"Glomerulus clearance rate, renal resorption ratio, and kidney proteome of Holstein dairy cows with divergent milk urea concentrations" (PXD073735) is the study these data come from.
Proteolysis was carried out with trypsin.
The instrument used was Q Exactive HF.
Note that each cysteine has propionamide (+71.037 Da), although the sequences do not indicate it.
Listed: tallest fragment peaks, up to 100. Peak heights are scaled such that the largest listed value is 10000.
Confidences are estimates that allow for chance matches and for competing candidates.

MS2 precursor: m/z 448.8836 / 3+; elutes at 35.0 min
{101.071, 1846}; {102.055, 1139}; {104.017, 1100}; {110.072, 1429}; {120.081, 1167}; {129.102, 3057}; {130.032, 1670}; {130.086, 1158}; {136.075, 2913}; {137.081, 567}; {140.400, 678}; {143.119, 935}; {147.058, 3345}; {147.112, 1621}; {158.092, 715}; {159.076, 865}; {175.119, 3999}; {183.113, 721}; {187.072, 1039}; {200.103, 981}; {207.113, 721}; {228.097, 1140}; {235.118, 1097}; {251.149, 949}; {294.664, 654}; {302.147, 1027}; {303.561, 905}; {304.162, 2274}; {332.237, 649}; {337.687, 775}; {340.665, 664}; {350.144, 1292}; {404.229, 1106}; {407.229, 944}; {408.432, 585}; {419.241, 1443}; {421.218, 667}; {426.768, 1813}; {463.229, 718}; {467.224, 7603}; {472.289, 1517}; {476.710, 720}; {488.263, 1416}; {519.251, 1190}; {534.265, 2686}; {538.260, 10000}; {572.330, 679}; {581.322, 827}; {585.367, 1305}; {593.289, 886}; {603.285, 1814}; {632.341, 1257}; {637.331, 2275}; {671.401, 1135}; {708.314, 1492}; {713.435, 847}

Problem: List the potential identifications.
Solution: DPHLACVAYER [almost certain, 99%]

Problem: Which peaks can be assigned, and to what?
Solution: {"538.260": "y4", "467.224": "y3", "175.119": "y1", "136.075": "immonium Y", "534.265": "b5", "637.331": "y5", "304.162": "y2", "708.314": "b6", "419.241": "int(PHLA)", "110.072": "immonium H", "350.144": "b3", "102.055": "immonium E", "235.118": "int(PH)", "251.149": "int(HL)", "593.289": "int(PHLAC)", "463.229": "b4", "158.092": "y1-NH3", "137.081": "immonium Y+i"}
Probable co-eluting peptide: RLTTLQLDTQR/3 at m/z 448.92, with b4 472.289, y4 519.251, b5 585.367, b6 713.435